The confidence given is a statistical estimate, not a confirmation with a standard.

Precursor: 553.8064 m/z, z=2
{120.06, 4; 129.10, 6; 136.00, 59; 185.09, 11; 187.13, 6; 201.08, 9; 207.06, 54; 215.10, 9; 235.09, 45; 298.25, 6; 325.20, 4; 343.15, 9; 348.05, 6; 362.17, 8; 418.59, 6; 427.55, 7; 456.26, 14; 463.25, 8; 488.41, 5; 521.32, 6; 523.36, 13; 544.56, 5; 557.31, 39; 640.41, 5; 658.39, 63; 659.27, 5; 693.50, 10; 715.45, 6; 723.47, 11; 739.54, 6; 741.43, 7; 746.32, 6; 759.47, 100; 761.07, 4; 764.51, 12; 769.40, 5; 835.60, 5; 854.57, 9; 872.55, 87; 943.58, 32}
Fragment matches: 759.47 y7; 872.55 y8; 658.39 y6; 207.06 a2; 235.09 b2; 557.31 y5; 943.58 y9; 456.26 y4; 764.51 b7; 185.09 y1; 343.15 y3; 854.57 y8-H2O; 463.25 y9-H2O^2; 741.43 y7-H2O; 348.05 b3; 746.32 b7-H2O; 659.27 y6 M+1; 640.41 y6-H2O; 325.20 y3-H2O
Assignment: YALTTTLSAR(+10.01) 0.99
Modifications: a heavy SILAC label on R10; Explained intensity: 73%; Cleavages seen: 8 of 9; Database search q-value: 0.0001; Organism: Homo sapiens; Residues whose order the peaks leave open: S8-A9

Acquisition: Sample origin: Homo sapiens. The sample: strain: HEK293 Flp-In T-REx; material: whole cell lysate; medium: SILAC DMEM high glucose with 10% dialyzed FBS; time: 72 h after siRNA transfection; silac mix: TRABD siRNA versus non-targeting siRNA. The protease used was trypsin. Recorded with HCD fragmentation (instrument: Orbitrap Ascend). MS2 resolution: low (0.5 m/z tolerance).